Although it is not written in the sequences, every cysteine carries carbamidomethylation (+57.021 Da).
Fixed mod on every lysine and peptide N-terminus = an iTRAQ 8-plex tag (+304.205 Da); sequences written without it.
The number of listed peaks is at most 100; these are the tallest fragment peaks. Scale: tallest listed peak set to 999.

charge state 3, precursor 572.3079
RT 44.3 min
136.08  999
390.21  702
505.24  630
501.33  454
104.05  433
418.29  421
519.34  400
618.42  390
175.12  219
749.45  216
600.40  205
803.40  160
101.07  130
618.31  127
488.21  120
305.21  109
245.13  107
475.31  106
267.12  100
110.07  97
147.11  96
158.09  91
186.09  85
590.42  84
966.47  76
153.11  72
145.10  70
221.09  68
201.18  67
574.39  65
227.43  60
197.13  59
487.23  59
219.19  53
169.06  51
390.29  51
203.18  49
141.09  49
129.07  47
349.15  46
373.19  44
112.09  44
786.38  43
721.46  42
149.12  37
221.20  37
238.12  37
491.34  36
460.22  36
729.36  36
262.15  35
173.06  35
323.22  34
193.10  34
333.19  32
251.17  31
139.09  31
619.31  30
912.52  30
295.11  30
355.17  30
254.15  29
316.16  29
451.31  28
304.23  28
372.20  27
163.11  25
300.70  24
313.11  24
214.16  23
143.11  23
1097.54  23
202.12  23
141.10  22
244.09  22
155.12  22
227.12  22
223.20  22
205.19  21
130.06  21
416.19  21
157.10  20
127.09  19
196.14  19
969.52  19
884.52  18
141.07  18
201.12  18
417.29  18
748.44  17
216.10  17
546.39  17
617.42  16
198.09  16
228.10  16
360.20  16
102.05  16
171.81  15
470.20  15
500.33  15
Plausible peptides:
1. LTVMYGQIN(+0.98)GASR (confident)
Elemental formula: C67[13C]7H123N20[15N]O23S | Calculated mass: 1713.9027 Da | Error: -0.5 ppm | Explained intensity: 78% | Backbone bonds with an ion: 12 of 12 | Measured neutral mass: 1713.902 Da
Fragment ions:
- 175.12: y1 +R
- 262.15: y2 +S
- 333.19: y3 +A
- 390.21: y4 +G
- 505.24: y5 +N(+0.98)
- 618.31: y6 +I
- 803.40: y8 +GQ
- 966.47: y9 +Y
- 418.29: b1 +L
- 519.34: b2 +T
- 618.42: b3 +V
- 749.45: b4 +M
- 912.52: b5 +Y
- 969.52: b6 +G
- 158.09: y1-NH3
- 245.13: y2-NH3
- 316.16: y3-NH3
- 372.20: y4-H2O
- 373.19: y4-NH3
- 487.23: y5-H2O
- 488.21: y5-NH3
- 729.36: y7-NH3
- 786.38: y8-NH3
- 501.33: b2-H2O
- 600.40: b3-H2O
- 390.29: a1
- 491.34: a2
- 590.42: a3
- 721.46: a4
- 884.52: a5
- 129.07: int(GA)
- 173.06: int(N(+0.98)G)
- 186.09: int(GQ)
- 193.10: int(YG-CO)
- 198.09: int(GAS-H2O)
- 201.12: int(TV)
- 216.10: int(GAS)
- 221.09: int(YG)
- 244.09: int(N(+0.98)GA)
- 267.12: int(MY-CO)
- 295.11: int(MY)
- 349.15: int(YGQ)
- 101.07: Imm-Q
- 104.05: Imm-M
- 112.09: Imm-R-NH3
- 136.08: Imm-Y

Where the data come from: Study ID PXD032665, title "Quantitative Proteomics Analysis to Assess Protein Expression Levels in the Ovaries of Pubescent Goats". The sample originates from Capra hircus. Recorded for this sample: strain: Anhui white goat; material: ovary; itraq mix: prepubertal and pubertal ovaries. For digestion, trypsin was used. Acquisition instrument: Q Exactive HF.